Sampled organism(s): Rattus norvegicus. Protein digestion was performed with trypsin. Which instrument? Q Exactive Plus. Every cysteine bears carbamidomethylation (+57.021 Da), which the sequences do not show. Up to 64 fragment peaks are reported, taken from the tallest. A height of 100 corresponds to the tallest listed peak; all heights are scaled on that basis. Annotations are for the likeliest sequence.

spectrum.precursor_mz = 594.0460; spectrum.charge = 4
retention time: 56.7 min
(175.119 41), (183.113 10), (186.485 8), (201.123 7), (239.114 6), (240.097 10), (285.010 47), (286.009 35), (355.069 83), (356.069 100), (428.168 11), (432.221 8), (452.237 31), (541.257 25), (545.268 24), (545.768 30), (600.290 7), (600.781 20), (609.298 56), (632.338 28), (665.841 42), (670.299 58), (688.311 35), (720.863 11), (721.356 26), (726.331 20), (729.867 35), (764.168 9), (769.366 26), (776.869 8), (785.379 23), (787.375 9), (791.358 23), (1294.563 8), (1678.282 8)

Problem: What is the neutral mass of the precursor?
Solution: (m/z − 1.00728) × 4 = 2372.155 Da.

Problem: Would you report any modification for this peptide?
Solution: The answer is no.

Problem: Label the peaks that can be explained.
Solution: y1+ at 175.119; y3+ at 432.221; y5+ at 632.338; y7++ at 452.237; y9++ at 545.268; y10++ at 609.298; y11++ at 665.841; y12++ at 729.867; b5+ at 688.311; b6+ at 787.375; y10-H2O++ at 600.290; y10-NH3++ at 600.781; y12-H2O++ at 720.863; y12-NH3++ at 721.356; y13-NH3++ at 785.379; b3-H2O+ at 428.168; b4-H2O+ at 541.257; b5-H2O+ at 670.299; b6-H2O+ at 769.366; SL-H2O internal at 183.113; SL internal at 201.123; y9++ isotope at 545.768

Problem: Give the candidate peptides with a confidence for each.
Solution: ECRLEVQQLQADRDSLQER
Confidence: near certain, 99%

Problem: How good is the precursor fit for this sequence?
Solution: A theoretical m/z of 594.0448 puts the error at +1.9 ppm.

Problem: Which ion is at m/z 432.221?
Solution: Ion: y3+. m/z: 432.221. Corresponds to the last 3 residues (QER), charge 1+.

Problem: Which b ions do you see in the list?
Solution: b5 and b6.

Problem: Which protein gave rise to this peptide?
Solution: Nestin (Nes, P21263), residues 221 to 239.